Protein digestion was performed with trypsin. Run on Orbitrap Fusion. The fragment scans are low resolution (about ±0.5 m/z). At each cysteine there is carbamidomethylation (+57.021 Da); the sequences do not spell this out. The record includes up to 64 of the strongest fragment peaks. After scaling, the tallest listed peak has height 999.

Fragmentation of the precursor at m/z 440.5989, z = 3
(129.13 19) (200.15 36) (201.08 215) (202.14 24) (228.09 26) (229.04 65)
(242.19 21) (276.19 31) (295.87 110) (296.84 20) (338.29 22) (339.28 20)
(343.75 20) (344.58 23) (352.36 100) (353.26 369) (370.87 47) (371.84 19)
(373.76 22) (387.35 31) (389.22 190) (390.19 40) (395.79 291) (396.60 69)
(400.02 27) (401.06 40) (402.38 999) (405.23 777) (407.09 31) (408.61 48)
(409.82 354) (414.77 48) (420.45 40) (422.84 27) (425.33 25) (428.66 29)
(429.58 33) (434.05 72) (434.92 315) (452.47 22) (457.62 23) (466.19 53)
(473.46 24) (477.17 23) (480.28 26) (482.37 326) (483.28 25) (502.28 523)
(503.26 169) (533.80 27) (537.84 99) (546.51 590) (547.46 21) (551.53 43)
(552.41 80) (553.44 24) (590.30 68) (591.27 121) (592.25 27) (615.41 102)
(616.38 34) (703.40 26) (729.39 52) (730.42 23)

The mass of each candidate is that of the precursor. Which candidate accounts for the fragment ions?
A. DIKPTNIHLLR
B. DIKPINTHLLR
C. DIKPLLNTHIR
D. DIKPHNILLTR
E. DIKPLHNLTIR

It is D, DIKPHNILLTR. Matched b and y ions by option: 7 for A, 7 for B, 6 for C, 15 for D and 11 for E.

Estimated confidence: confident, 99%
Peak identities:
* 201.08 = a2
* 229.04 = b2
* 276.19 = y2
* 353.26 = b6^2+
* 389.22 = y3
* 390.19 = y3 isotope
* 402.38 = y10^3+
* 409.82 = b7^2+
* 434.92 = precursor-H2O^3+
* 466.19 = b8^2+
* 482.37 = y8^2+
* 502.28 = y4
* 503.26 = y4 isotope
* 546.51 = y9^2+
* 591.27 = b5
* 592.25 = b5 isotope
* 615.41 = y5
* 616.38 = y5 isotope
* 729.39 = y6
* 730.42 = y6 isotope